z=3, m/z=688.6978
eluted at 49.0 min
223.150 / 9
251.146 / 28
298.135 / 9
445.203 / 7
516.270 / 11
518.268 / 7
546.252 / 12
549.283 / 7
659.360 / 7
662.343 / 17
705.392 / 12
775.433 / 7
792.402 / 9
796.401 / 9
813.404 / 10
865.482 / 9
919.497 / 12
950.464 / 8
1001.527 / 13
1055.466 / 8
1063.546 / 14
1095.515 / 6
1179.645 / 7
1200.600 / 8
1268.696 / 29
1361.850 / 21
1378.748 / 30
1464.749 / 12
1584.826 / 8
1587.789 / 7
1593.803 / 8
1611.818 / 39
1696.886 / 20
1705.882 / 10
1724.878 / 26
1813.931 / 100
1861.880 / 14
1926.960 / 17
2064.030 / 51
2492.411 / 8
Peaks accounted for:
mz,ion
1001.527,y9
1268.696,y12
1813.931,y17
251.146,b2
796.401,b7
1063.546,b10
1200.600,b11
775.433,y7-H2O
1696.886,b16-H2O
223.150,a2
298.135,int. PAE
445.203,int. PAEF
546.252,int. PAEFT
Hits: {"HLPAEFTPAVHASLDKFLA": "90%"}
Elemental formula: C97H146N24O26
Theoretical neutral mass: 2063.0840 Da
Explained intensity: 41%
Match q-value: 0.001
Organism: Homo sapiens
Order not fixed by the main ion series: H1-L2, P3-T7, P8-V10, A12-A19

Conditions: The sample is from Homo sapiens. Conditions of this sample: material: pleural effusion cells; clinical group: epithelioid malignant pleural mesothelioma; extract: HLA class I peptides (W6/32 immunoprecipitation). Digestion protocol: none (no protease). Instrument used: Bruker Daltonics timsTOF series.